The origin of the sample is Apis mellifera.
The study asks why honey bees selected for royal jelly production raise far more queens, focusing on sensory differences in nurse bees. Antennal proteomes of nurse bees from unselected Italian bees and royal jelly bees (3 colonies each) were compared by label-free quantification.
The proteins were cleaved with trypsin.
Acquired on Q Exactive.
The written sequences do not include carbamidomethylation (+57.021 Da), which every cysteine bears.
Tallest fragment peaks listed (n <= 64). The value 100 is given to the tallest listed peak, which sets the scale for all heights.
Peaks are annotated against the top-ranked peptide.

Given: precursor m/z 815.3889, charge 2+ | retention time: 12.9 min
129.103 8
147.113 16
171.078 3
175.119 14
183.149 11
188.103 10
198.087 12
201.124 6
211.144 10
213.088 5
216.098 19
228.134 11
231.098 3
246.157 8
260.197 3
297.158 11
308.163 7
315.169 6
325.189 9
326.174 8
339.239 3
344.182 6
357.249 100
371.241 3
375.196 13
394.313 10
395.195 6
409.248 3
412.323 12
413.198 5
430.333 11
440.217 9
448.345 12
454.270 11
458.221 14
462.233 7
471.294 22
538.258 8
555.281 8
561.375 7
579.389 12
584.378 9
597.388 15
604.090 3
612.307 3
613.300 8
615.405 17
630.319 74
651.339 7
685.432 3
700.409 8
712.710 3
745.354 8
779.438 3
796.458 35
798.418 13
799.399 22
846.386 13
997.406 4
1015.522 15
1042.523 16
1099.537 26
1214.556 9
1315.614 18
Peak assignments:
  129.10 y1-H2O+
  147.11 y1+
  188.10 a2+
  198.09 b2-H2O+
  216.10 b2+
  297.16 b3-H2O+
  315.17 b3+
  375.20 y3+
  462.23 y4+
  612.31 y6-H2O+
  613.30 y6-NH3+
  630.32 y6+
  745.35 y7+
  846.39 y8+
  1042.52 y10+
  1099.54 y11+
  1214.56 y12+
  1315.61 y13+
Candidate: NTVTDGPVTDPASNNK (prob. 99%)
Formula: C66H108N20O28; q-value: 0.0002